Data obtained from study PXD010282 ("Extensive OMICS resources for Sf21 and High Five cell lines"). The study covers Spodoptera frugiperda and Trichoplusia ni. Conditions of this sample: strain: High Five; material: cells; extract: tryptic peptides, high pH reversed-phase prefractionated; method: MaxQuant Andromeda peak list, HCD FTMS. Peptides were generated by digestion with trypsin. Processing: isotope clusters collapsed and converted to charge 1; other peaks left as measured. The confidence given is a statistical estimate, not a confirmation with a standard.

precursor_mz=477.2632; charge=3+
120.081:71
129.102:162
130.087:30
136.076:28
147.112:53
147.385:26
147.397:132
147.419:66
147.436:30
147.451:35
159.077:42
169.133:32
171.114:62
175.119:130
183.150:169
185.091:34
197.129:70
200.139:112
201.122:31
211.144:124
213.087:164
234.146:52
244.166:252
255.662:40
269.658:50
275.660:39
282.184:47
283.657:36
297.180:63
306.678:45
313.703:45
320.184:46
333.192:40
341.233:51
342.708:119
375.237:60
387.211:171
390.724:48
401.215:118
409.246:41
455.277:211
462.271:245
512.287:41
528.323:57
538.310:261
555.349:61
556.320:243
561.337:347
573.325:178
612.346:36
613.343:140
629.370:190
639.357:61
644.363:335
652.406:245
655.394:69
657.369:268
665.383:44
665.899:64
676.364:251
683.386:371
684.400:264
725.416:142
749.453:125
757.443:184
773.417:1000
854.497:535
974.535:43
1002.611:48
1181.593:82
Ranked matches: {"RLANTTPDVSLSR": "high"}
Mods: none | Molecular formula: C59H104N20O21 | Calculated mass: 1428.7685 Da | Mass error: -0.5 ppm | Matched intensity: 40% | Cleavages seen: 9 of 12 | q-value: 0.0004 | Residues whose order the peaks leave open: R1-A3, L11-S12
Ions assigned: 175.119: y1 | 375.237: y3 | 462.271: y4 | 561.337: y5 | 676.364: y6 | 773.417: y7 | 387.211: y7^2 | 341.233: b3 | 455.277: b4 | 556.320: b5 | 657.369: b6 | 538.310: b5-H2O | 269.658: b5-H2O^2 | 639.357: b6-H2O | 320.184: b6-H2O^2 | 528.323: a5 | 629.370: a6